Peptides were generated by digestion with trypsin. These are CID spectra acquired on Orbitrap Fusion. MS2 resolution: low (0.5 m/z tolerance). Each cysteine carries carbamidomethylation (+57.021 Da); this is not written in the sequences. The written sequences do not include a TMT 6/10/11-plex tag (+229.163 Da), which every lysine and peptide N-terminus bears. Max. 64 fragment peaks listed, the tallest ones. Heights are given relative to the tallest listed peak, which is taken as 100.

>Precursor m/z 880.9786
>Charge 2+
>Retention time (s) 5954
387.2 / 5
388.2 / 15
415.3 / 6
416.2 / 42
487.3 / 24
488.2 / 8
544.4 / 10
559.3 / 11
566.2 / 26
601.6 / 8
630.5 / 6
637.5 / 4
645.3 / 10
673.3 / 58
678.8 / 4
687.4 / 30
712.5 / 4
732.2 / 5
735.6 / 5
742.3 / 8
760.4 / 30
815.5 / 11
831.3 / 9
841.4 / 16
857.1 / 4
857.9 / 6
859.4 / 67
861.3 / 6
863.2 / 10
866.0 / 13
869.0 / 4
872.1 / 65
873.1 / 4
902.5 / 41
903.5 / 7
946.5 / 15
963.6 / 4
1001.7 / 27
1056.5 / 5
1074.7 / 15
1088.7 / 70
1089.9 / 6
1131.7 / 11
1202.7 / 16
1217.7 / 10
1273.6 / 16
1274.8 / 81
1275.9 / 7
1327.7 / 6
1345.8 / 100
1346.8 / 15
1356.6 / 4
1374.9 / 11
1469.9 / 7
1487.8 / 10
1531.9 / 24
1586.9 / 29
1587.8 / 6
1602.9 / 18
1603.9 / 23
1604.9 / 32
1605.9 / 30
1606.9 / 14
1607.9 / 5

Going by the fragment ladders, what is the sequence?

In neutral form, the 2+ precursor at m/z 880.9786 has a mass of 1759.943 Da.

For the y series, read from the C-terminus and start from water plus a proton (19.018):
y(n) 387.2: +368.2 = a gap of unknown composition
y(n) 559.3: +172.1 = tentatively A + T, or D + G, order unknown
y(n) 630.5: +71.2 = A
y(n) 687.4: +56.9 = G
y(n) 815.5: +128.1 = Q
y(n) 902.5: +87.0 = S
y(n) 1001.7: +99.2 = V
y(n) 1088.7: +87.0 = S
y(n) 1217.7: +129.0 = E
y(n) 1274.8: +57.1 = G
y(n) 1345.8: +71.0 = A
Mass difference, last y ion to MH+: 415.1 = W with the terminal +229.16

The b series goes from the N-terminus, and its starting value is a proton (1.007):
b1 416.2: +415.2 = W with the terminal +229.16
b2 487.3: +71.1 = A
b3 544.4: +57.1 = G
b4 673.3: +128.9 = E
b5 760.4: +87.1 = S
b6 859.4: +99.0 = V
b7 946.5: +87.1 = S
b8 1074.7: +128.2 = Q
b9 1131.7: +57.0 = G
b10 1202.7: +71.0 = A
b11 1273.6: +70.9 = A
b13 1487.8: +214.2 = tentatively D + V, or L/I + T, order unknown
b14 1586.9: +99.1 = V
What remains between the final b ion and the whole peptide (MH+, less water)? 156.0 = R

The complement of y 387.2 lies 101.2 from b 1273.6: T
The complement of y 387.2 lies 113.0 from b 1487.8: L/I

This spectrum was matched to WAGESVSQGAATLVR, which has a computed mass of 1759.942 Da. Note that the steps do not separate L from I.

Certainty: near certain
Peak labels:
1345.8 → y14
1274.8 → y13
1088.7 → y11
859.4 → b6
872.1 → prec-H2O^2
673.3 → b4
416.2 → b1
902.5 → y9
760.4 → b5
687.4 → y7
1586.9 → b14
1001.7 → y10
487.3 → b2
841.4 → b6-H2O
1202.7 → b10
1273.6 → b11
388.2 → a1
1074.7 → b8
946.5 → b7
1346.8 → y14 M+1
815.5 → y8
1131.7 → b9
559.3 → y5
544.4 → b3
645.3 → a4
1487.8 → b13
1217.7 → y12
742.3 → b5-H2O
1275.9 → y13 M+1
903.5 → y9 M+1
1327.7 → y14-H2O
630.5 → y6
1089.9 → y11 M+1
1587.8 → b14 M+1
1056.5 → b8-H2O
387.2 → y3
1356.6 → b12-H2O